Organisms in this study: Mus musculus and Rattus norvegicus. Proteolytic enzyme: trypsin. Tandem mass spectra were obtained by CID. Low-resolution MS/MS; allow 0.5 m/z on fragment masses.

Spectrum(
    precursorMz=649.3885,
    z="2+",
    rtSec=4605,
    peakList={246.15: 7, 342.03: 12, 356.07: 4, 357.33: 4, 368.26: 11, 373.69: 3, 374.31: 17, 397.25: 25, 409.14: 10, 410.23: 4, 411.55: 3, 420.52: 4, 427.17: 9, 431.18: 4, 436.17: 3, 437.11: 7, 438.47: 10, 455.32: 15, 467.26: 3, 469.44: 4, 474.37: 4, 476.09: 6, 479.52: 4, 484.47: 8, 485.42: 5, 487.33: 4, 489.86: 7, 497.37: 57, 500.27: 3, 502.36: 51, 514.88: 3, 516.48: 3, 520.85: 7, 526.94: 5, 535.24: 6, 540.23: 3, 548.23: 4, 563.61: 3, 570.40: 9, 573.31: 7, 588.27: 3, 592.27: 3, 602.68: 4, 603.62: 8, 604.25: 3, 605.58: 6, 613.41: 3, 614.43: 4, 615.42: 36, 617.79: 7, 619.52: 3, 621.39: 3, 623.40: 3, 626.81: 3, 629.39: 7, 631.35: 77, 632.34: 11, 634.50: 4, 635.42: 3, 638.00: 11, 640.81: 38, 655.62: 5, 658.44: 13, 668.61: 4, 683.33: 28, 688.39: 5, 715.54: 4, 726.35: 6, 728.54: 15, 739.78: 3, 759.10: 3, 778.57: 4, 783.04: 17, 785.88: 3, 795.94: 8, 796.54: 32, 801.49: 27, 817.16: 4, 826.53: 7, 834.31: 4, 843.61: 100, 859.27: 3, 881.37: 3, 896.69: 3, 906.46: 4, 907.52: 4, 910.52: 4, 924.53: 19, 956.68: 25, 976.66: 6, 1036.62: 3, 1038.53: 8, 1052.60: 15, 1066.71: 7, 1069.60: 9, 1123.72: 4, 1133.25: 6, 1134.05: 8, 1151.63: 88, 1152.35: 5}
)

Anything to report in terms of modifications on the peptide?
No modifications to list.

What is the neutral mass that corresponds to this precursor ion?
1296.762 Da, i.e. (m/z − 1.00728) × 2.

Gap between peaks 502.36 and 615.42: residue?
The spacing comes out at 113.06. That corresponds to leucine or isoleucine (L/I), residue mass 113.08.

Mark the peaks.
y7: 843.61
b10: 1151.63
y4: 502.36
prec-H2O++: 640.81
y5: 615.42
b7: 796.54
b6: 683.33
y8: 956.68
b8: 924.53
y3: 374.31
y6: 728.54
b4: 455.32
b9: 1052.60
b5: 570.40
y9: 1069.60
y7-NH3: 826.53
y2: 246.15
b7-H2O: 778.57
a10: 1123.72
b8-NH3: 907.52

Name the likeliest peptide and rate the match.
LDLLDILQQVK
Estimated confidence: 0.99

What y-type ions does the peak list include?
y2, y3, y4, y5, y6, y7, y8 and y9.

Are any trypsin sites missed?
No site was missed.

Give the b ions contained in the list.
b4, b5, b6, b7, b8, b9 and b10.